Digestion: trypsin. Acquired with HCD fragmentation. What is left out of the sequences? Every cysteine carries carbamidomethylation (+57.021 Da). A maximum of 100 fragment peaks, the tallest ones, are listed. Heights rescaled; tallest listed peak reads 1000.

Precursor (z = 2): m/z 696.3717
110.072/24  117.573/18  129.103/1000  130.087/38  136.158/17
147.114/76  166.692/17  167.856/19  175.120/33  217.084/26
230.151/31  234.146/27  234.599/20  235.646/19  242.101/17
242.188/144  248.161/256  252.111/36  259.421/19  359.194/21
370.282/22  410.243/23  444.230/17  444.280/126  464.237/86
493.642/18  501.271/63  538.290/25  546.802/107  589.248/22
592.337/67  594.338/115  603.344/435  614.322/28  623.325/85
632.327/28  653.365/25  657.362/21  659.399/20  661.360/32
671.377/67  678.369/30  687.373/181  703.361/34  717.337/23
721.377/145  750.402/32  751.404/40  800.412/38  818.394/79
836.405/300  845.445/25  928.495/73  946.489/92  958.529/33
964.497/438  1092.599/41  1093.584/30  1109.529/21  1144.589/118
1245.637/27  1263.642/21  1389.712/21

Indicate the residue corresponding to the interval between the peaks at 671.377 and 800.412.
The spacing comes out at 129.035. That corresponds to glutamate (E), residue mass 129.043.

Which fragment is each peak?
147.114 = y1 | 248.161 = y2 | 464.237 = y4 | 592.337 = y5 | 721.377 = y6 | 836.405 = y7 | 964.497 = y8 | 1092.599 = y9 | 546.802 = y9²⁺ | 603.344 = y10²⁺ | 671.377 = b6 | 800.412 = b7 | 1144.589 = b10 | 1245.637 = b11 | 623.325 = b11²⁺ | 129.103 = y1-H2O | 130.087 = y1-NH3 | 230.151 = y2-H2O | 359.194 = y3-H2O | 703.361 = y6-H2O | 818.394 = y7-H2O | 946.489 = y8-H2O | 538.290 = y9-NH3²⁺ | 594.338 = y10-H2O²⁺ | 410.243 = b4-H2O | 653.365 = b6-H2O | 614.322 = b11-H2O²⁺ | 687.373 = parent-H2O²⁺ | 217.084 = int. SE | 242.188 = int. LK | 370.282 = int. LKK | 501.271 = int. KKDE

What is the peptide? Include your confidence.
{"ADLKKDEKSETK": "fairly confident, 90%"}